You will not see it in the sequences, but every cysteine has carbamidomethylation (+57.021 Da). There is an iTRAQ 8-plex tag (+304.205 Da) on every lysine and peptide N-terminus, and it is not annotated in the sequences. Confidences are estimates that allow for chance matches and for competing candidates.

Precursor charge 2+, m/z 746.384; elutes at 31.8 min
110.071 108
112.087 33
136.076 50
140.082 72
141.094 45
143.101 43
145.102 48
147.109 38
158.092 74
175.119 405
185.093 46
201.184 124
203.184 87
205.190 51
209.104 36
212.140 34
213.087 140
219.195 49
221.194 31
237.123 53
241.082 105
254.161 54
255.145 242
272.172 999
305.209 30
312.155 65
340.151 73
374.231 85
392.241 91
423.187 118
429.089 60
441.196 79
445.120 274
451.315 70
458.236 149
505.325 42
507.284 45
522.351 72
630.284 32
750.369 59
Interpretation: SLLN(deam)EGDGEPR (0.85); alternatively something else (0.15)
Mods: deamidation on N4
Neutral mass: 1490.753 Da
Residues whose order the peaks leave open: L3-E5, G6-D7, G8-E9
Labelled peaks: immonium R-NH3 112.087; y1-NH3 158.092; y1 175.119; y2-H2O 254.161; y2-NH3 255.145; y2 272.172; intact tag 305.209; b1 392.241; y4 458.236; b2 505.325; y6 630.284

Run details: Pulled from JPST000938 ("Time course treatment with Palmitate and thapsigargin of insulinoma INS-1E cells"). The material is from Rattus rattus. Sample conditions: material: INS-1E insulinoma cells; strain: INS-1E. The proteins underwent trypsin digestion. Acquisition: HCD on LTQ Orbitrap Velos.